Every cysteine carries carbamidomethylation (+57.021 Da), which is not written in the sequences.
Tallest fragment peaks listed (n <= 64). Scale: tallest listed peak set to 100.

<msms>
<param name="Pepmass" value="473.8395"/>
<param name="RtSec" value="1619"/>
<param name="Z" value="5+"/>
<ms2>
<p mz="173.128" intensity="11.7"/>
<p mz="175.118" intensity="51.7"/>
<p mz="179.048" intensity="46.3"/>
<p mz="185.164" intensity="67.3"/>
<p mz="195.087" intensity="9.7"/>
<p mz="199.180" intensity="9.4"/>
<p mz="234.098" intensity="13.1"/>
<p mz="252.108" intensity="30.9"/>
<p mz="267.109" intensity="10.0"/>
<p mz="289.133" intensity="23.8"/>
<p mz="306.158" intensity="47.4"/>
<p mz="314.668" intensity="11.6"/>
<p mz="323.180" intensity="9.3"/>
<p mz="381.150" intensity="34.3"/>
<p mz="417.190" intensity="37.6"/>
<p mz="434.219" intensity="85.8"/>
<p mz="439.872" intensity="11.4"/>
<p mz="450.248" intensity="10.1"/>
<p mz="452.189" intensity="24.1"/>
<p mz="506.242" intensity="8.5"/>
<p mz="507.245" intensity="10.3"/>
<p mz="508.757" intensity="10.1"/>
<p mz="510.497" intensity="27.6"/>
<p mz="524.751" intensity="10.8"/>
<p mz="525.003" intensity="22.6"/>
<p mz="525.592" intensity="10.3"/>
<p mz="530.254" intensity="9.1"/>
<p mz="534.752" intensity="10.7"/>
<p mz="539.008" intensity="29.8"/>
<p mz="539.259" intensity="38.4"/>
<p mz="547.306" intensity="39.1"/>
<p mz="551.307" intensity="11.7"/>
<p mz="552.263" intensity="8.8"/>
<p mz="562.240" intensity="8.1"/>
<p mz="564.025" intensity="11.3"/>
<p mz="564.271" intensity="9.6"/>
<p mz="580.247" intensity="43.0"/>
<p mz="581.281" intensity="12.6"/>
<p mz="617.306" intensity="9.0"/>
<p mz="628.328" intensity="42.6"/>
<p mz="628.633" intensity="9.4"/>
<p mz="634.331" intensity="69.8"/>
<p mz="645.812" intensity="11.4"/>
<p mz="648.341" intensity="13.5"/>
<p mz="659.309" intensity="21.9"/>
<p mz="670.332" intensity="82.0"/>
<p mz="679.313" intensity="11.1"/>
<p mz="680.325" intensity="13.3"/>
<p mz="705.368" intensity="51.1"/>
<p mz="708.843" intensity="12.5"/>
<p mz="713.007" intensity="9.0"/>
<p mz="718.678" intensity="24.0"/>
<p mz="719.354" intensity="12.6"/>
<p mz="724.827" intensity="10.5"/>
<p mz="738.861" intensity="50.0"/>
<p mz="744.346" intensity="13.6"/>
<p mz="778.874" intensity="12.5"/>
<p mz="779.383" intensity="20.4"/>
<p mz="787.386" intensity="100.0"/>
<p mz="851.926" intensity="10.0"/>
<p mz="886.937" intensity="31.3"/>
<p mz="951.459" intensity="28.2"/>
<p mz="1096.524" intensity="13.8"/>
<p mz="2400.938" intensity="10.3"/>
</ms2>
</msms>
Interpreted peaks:
* 787.386 = y13^2+
* 434.219 = y3
* 670.332 = y11^2+
* 634.331 = y5
* 185.164 = a2
* 175.118 = y1
* 705.368 = y6
* 738.861 = y12^2+
* 306.158 = y2
* 417.190 = y3-NH3
* 381.150 = int GGHE
* 886.937 = y15^2+
* 252.108 = int GGH
* 951.459 = y16^2+
* 289.133 = y2-NH3
* 1096.524 = y9
* 680.325 = y17^3+
* 778.874 = y13-NH3^2+
* 267.109 = int HE
* 195.087 = int GH
* 617.306 = y5-NH3
Candidate: IVGGHEAQPHSRPYMASLQMR (99%)
Chemical formula: C101H161N33O29S2
Intensity explained: 55%
Bonds covered: 12 of 20
Organism: Homo sapiens

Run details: Sample from Homo sapiens. Experimental condition: material: urine; method: MStern blot, Q Exactive, 75 min gradient, DDA. Fragmentation type: HCD.